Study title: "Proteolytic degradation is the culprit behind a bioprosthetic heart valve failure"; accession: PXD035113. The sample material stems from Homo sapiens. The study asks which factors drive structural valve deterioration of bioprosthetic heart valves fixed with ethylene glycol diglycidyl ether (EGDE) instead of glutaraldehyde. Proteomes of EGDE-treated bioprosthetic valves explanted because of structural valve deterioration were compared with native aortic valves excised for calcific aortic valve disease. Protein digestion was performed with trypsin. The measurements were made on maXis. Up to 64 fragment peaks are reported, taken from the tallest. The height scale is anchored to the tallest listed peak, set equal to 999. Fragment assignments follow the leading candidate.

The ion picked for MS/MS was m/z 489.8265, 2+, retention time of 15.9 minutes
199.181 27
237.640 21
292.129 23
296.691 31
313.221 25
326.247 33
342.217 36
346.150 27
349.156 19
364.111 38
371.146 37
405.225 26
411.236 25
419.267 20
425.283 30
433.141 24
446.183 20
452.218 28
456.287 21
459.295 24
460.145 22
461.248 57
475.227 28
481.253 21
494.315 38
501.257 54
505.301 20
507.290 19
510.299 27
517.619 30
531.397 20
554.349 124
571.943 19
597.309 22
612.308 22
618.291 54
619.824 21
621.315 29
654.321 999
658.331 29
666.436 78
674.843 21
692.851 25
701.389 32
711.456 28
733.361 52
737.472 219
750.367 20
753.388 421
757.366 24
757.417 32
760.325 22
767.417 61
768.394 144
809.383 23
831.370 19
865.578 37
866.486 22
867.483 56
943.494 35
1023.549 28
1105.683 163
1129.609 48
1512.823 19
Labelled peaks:
| m/z | ion |
|---|---|
| 456.287 | y4 |
| 666.436 | y6 |
| 737.472 | y7 |
| 865.578 | y8 |
| 313.221 | b3 |
| 342.217 | y3-NH3 |
Leading candidate: LKALPPIAR
Confidence: 0.90
PTMs: none
Elemental formula: C46H83N13O10
Theoretical neutral mass: 977.6386 Da
Precursor error: -0.1 ppm
Share of listed intensity explained: 11%
Bond coverage: 4 of 8
From protein: Spondin-2 (SPON2, Q9BUD6)
Residues: 230-238
Taxon: Homo sapiens
Order taken from the database: L4-P5, P6-R9